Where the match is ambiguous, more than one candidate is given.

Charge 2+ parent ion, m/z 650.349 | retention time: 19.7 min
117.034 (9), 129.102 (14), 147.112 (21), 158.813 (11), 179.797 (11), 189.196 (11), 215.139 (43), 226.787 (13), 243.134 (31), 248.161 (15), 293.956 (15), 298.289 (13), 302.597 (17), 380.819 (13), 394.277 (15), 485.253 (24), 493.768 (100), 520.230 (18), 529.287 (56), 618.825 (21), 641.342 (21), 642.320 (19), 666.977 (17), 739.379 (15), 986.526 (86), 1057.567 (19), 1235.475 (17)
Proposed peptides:
1) EIAPGNKDINTK (90%)
Mods: none; Elemental formula: C55H94N16O20; Share of listed intensity explained: 65%; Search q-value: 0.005; Organism: Flavobacterium johnsoniae; Order not fixed by the main ion series: E1-I2, P4-N10
Labelled peaks:
m/z 493.77: y9++
m/z 986.53: y9
m/z 529.29: y10++
m/z 215.14: a2
m/z 243.13: b2
m/z 485.25: y9-NH3++
m/z 147.11: y1
m/z 641.34: prec-H2O++
m/z 1057.57: y10
m/z 248.16: y2
m/z 129.10: y1-H2O

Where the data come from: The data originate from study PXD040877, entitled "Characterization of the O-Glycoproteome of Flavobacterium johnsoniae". The sample derives from Flavobacterium johnsoniae UW101. Sample details: strain: UW101; extract: SDS-PAGE gel bands, trypsin digest. Peptides were generated by digestion with trypsin. Recorded on Orbitrap Fusion Lumos.